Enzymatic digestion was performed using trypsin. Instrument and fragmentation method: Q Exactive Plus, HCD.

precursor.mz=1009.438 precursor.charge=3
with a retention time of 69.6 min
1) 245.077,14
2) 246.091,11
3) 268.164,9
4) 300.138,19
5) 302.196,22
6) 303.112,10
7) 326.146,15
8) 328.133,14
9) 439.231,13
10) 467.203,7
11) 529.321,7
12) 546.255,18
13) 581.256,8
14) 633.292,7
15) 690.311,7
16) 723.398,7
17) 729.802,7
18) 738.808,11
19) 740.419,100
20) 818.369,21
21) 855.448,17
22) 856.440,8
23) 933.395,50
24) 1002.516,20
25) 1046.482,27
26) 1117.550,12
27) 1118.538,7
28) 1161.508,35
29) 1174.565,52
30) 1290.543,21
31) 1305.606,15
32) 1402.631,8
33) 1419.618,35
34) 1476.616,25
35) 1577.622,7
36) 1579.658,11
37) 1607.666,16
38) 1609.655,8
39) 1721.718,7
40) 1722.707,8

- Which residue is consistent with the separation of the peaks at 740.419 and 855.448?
  The residue matching the gap of 115.029 is aspartate (D), residue mass 115.027.

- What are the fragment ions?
  302.196 is y2 +FK[+8.0142] | 529.321 is y4 +NI | 740.419 is y6 +PN | 855.448 is y7 +D | 1002.516 is y8 +F | 1117.550 is y9 +D | 1174.565 is y10 +G | 1305.606 is y11 +M | 268.164 is b2 +TR[+10.0083] | 546.255 is b4 +YD | 633.292 is b5 +S | 690.311 is b6 +G | 818.369 is b7 +Q | 933.395 is b8 +D | 467.203 is b8^2 | 1046.482 is b9 +L | 1161.508 is b10 +D | 581.256 is b10^2 | 1290.543 is b11 +E | 1476.616 is b13 +EG | 738.808 is b13^2 | 1607.666 is b14 +M | 1721.718 is b15 +N | 723.398 is y6-NH3 | 1402.631 is y12-NH3 | 729.802 is b13-H2O^2 | 1579.658 is a14 | 245.077 is DE internal | 246.091 is MN internal | 303.112 is GMN internal | 326.146 is PNN internal | 439.231 is PNNI internal | 1722.707 is b15+i

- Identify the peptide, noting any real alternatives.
  TR[+10.0083]YDSGQDLDEEGMNMGDFDPNNIFK[+8.0142]
Confidence: firm, 99%

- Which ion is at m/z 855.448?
  The signal at m/z 855.448 corresponds to y7, namely the last 7 residues (DPNNIFK), charge 1+.

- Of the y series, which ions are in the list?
  y2, y4, y6, y7, y8, y9, y10 and y11.

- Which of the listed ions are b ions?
  b2, b4, b5, b6, b7, b8, b9, b10, b11, b13, b14 and b15.

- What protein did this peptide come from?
  DnaJ homolog subfamily C member 7 (DNAJC7, Q99615), residues 445 to 470.